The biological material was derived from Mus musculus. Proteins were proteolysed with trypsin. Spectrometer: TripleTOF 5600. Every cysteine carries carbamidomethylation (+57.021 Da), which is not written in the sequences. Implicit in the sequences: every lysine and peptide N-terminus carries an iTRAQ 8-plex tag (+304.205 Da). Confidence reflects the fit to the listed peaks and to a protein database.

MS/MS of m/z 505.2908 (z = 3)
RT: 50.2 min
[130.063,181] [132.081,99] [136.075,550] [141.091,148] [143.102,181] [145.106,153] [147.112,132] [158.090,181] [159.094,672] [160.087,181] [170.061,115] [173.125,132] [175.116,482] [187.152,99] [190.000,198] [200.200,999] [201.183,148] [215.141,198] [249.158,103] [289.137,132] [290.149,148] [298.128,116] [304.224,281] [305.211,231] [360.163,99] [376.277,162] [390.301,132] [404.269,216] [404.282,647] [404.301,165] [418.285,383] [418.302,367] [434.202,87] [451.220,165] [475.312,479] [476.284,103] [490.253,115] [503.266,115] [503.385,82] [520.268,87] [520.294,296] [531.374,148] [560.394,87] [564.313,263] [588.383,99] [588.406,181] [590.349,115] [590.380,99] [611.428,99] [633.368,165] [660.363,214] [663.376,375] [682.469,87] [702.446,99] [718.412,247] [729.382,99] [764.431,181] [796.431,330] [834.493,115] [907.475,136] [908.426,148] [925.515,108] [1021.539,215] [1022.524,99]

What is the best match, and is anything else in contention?
VWQYITLMR 90%

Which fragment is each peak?
* 159.094 = immonium W
* 404.282 = b1+
* 136.075 = immonium Y
* 175.116 = y1+
* 796.431 = y6+
* 520.294 = y4+
* 718.412 = b3+
* 305.211 = whole tag
* 158.090 = y1-NH3+
* 633.368 = y5+
* 376.277 = a1+
* 907.475 = y7-NH3+
* 289.137 = y2-NH3+
* 503.266 = y4-NH3+
* 590.349 = b2+

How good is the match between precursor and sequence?
The calculated m/z equals 505.2883; accordingly, the error equals +5.0 ppm.